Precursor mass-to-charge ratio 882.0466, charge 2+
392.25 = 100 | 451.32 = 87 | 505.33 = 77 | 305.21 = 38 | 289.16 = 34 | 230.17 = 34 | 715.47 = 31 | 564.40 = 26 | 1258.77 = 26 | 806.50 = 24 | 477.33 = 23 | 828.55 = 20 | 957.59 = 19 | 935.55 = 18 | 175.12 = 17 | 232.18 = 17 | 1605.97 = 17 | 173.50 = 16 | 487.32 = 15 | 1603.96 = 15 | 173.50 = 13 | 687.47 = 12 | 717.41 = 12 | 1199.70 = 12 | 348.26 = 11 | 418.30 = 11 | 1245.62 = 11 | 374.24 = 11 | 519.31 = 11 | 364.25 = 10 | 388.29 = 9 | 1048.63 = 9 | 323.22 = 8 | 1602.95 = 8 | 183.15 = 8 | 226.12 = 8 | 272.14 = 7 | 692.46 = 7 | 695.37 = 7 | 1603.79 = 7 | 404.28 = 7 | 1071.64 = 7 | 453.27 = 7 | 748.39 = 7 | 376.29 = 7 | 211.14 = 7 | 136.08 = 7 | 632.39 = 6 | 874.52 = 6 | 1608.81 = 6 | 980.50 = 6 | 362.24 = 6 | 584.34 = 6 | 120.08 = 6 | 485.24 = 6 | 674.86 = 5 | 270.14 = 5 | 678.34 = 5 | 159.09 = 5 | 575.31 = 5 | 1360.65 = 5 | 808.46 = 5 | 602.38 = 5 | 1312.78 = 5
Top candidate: [TMTpro]-SLPLLENQIK[TMTpro]
Match probability: 0.99
Monoisotopic mass: 1762.0850 Da; Explained intensity: 61%; Bonds covered: 9 of 9
Marked peaks: {"y1": 451.32, "y2": 564.40, "y3": 692.46, "y4": 806.50, "y5": 935.55, "y6": 1048.63, "y8": 1258.77, "b1": 392.25, "b2": 505.33, "b3": 602.38, "b4": 715.47, "b5": 828.55, "b6": 957.59, "b7": 1071.64, "b8": 1199.70, "b9": 1312.78, "b2-H2O": 487.32, "a1": 364.25, "a2": 477.33, "a4": 687.47, "int(LP-CO)": 183.15, "int(LP)": 211.14, "int(PLLE)": 453.27, "int(LENQ)": 485.24, "int(PLLENQ)": 695.37, "whole tag": 305.21}

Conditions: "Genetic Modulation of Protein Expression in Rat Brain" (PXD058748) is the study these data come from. organism=Rattus norvegicus. The sample: material: whole brain. Protease: trypsin. Measured on Orbitrap Fusion (HCD).